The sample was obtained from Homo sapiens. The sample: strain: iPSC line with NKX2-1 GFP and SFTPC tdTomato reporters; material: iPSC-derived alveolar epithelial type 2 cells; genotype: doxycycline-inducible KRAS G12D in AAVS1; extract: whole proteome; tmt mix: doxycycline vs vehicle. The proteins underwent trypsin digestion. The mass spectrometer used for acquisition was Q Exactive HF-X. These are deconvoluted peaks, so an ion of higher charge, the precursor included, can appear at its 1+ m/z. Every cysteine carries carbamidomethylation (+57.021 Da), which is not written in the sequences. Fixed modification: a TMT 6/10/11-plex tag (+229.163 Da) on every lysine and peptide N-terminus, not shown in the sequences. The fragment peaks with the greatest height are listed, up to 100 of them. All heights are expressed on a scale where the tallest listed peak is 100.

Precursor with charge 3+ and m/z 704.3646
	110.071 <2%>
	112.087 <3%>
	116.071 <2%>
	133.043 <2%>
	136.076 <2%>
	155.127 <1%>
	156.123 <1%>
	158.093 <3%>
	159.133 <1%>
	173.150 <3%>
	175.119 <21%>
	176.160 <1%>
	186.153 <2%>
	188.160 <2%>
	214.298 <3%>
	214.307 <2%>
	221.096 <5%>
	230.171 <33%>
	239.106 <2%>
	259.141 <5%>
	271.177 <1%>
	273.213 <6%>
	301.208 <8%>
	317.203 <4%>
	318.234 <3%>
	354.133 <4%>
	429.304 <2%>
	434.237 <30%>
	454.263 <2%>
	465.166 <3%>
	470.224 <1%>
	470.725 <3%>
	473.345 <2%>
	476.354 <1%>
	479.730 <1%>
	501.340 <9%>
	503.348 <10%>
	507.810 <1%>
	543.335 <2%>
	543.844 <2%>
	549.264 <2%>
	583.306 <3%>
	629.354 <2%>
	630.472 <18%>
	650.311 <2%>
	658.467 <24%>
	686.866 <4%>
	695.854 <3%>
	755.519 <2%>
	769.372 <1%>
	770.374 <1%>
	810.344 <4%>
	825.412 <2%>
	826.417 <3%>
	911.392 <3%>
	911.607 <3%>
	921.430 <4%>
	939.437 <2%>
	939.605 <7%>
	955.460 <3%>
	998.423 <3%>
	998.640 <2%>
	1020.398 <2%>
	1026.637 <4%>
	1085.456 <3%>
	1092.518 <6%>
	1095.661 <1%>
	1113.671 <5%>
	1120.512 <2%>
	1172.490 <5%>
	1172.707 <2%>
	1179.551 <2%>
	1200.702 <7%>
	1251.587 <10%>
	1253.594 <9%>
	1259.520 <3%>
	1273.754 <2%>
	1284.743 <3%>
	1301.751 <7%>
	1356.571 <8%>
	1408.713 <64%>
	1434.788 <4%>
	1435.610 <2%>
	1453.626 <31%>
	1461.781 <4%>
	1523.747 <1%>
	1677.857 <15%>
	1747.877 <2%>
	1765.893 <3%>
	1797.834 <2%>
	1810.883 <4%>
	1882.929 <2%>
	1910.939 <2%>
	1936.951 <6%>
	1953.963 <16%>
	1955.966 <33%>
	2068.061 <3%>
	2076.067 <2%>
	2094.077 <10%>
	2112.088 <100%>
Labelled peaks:
y1 +R 175.119
y4 +SAT 434.237
y5 +D 549.264
y6 +T 650.311
y7 +C 810.344
y8 +T 911.392
y9 +S 998.423
y10 +S 1085.456
y11 +S 1172.490
y12 +S 1259.520
y13 +P 1356.571
y14 +P 1453.626
y15 +K 1810.883
b1 +A 301.208
b2 +K 658.467
b3 +P 755.519
b5 +PS 939.605
b6 +S 1026.637
b7 +S 1113.671
b8 +S 1200.702
b9 +T 1301.751
b10 +C 1461.781
b12 +TD 1677.857
y1-NH3 158.093
y2-NH3 259.141
y14-H2O 1435.610
b7-H2O 1095.661
a1 273.213
a2 630.472
a5 911.607
a6 998.640
a8 1172.707
a9 1273.754
Imm-R-NH3 112.087
Imm-C(cam) 133.043
whole tag 230.171
Top candidate: AKPPSSSSTCTDSATR, 99%
Modifications: only the fixed ones | Monoisotopic mass: 2110.0730 Da | Mass error: -0.5 ppm | Explained intensity: 42% | Cleavages seen: 13 of 15 | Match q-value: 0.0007 | Protein match: Dysbindin (DTNBP1, Q96EV8) | Protein positions: 293-308 | Observed mass: 2110.072 Da | Order not fixed by the main ion series: S13-T15